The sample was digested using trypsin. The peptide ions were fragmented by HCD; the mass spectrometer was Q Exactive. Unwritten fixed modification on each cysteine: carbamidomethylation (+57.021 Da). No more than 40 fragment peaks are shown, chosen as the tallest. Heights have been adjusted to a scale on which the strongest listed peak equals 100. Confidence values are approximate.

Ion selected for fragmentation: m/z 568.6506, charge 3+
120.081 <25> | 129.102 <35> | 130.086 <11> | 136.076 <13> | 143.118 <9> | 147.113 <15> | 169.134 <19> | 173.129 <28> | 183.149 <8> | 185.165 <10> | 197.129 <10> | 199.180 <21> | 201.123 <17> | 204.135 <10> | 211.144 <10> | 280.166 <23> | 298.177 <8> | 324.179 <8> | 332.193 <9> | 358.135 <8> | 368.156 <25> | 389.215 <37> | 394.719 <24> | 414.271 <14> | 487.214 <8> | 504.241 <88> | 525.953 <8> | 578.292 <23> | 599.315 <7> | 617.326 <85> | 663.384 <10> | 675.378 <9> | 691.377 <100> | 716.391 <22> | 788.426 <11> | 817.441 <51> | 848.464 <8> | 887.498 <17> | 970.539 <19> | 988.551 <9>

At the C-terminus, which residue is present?
It is lysine (K).

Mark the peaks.
* 147.113 = y1
* 332.193 = y3
* 389.215 = y4
* 504.241 = y5
* 617.326 = y6
* 716.391 = y7
* 817.441 = y8
* 368.156 = b3
* 578.292 = b5
* 691.377 = b6
* 788.426 = b7
* 394.719 = b7++
* 887.498 = b8
* 988.551 = b9
* 129.102 = y1-H2O
* 130.086 = y1-NH3
* 487.214 = y5-NH3
* 970.539 = b9-H2O
* 663.384 = a6
* 169.134 = internal PV-CO
* 173.129 = internal VT-CO
* 183.149 = internal PL-CO
* 197.129 = internal PV
* 201.123 = internal VT
* 211.144 = internal PL
* 280.166 = internal PVT-H2O
* 298.177 = internal PVT
* 358.135 = internal N[Deamidated]GGQ

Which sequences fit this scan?
- TEHPLLPVTVIN[Deamidated]GGQK [confident, 99%]